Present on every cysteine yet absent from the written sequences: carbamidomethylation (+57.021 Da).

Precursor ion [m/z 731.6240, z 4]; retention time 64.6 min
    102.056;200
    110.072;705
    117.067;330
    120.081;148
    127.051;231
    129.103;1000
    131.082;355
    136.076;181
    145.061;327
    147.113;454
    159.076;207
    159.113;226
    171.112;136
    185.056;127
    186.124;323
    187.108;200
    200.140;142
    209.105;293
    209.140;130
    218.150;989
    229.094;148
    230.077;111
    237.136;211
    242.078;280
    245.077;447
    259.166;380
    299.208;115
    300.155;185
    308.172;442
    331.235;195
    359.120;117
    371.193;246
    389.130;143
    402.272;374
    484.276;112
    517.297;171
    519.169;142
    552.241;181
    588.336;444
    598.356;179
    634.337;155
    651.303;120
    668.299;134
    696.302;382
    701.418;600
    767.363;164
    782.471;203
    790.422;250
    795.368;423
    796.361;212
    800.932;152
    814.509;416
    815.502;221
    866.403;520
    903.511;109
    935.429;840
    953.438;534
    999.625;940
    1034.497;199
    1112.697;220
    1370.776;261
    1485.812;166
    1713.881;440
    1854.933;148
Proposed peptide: GSDEVAHVASVSANNDEEIGKILADAIAK [very strong]
PTMs: none
Molecular formula: C123H203N35O47
Monoisotopic mass: 2922.4571 Da
Explained intensity: 84%
Measured neutral mass: 2922.467 Da
Annotation: y1 (147.113); y2 (218.150); y3 (331.235); y4 (402.272); y5 (517.297); y6 (588.336); y7 (701.418); y8 (814.509); y10 (999.625); y11 (1112.697); y13 (1370.776); y14 (1485.812); y16 (1713.881); b2 (145.061); b4 (389.130); b7 (696.302); b8 (795.368); b9 (866.403); b10 (953.438); y1-H2O (129.103); y2-H2O (200.140); y18-NH3 (1854.933); b2-H2O (127.051); b3-H2O (242.078); b10-H2O (935.429); b11-H2O (1034.497); a2 (117.067); a7 (668.299); int AS-CO (131.082); int AS (159.076); int SV-CO (159.113); int VA (171.112); int GK (186.124); int SV (187.108); int AH (209.105); int HV-CO (209.140); int NN (229.094); int ND (230.077); int HV (237.136); int DE (245.077); int IGK (299.208); int EVA (300.155); int VAH (308.172); int NDE (359.120); int LADA (371.193); imm. E (102.056); imm. H (110.072)

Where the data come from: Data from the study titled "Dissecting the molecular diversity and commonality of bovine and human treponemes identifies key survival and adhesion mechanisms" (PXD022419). For digestion, trypsin was used. Instrument used: Q Exactive.